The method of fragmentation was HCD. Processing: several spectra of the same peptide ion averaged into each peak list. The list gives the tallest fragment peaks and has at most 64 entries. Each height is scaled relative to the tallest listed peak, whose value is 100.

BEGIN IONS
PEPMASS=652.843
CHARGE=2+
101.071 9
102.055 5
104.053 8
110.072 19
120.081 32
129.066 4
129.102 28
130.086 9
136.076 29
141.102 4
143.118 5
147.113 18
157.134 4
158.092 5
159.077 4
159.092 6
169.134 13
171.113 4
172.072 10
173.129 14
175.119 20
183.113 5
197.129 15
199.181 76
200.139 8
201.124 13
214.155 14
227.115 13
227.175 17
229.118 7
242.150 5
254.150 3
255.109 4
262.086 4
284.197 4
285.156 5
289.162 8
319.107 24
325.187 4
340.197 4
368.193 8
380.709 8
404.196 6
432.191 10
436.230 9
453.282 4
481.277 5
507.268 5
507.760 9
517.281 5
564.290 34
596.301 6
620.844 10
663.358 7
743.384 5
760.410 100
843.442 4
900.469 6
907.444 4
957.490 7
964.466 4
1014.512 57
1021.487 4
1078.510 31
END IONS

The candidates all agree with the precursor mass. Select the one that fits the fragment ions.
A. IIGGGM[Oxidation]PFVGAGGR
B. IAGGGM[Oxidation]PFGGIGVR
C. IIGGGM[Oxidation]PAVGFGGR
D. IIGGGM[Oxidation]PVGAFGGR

Candidate D.

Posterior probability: 0.99
Fragment matches: 101.07 (internal GA-CO) | 104.05 (immonium M) | 120.08 (immonium F) | 129.07 (internal GA) | 143.12 (internal IG-CO) | 158.09 (y1-NH3) | 169.13 (internal PV-CO) | 171.11 (internal IG) | 172.07 (internal GGG) | 175.12 (y1) | 197.13 (internal PV) | 199.18 (a2) | 227.18 (b2) | 254.15 (internal PVG) | 262.09 (internal GGM[Oxidation]) | 284.20 (b3) | 285.16 (internal IGGG) | 289.16 (y3) | 319.11 (internal GGGM[Oxidation]) | 325.19 (internal PVGA) | 380.71 (y8++) | 436.23 (y4) | 481.28 (b6-CH4SO) | 507.27 (y5) | 564.29 (y6) | 596.30 (y13++) | 620.84 (p-CH4SO++) | 663.36 (y7) | 743.38 (y8-NH3) | 760.41 (y8) | 843.44 (y9-CH4SO) | 900.47 (y10-CH4SO) | 907.44 (y9) | 957.49 (y11-CH4SO) | 964.47 (y10) | 1014.51 (y12-CH4SO) | 1021.49 (y11) | 1078.51 (y12)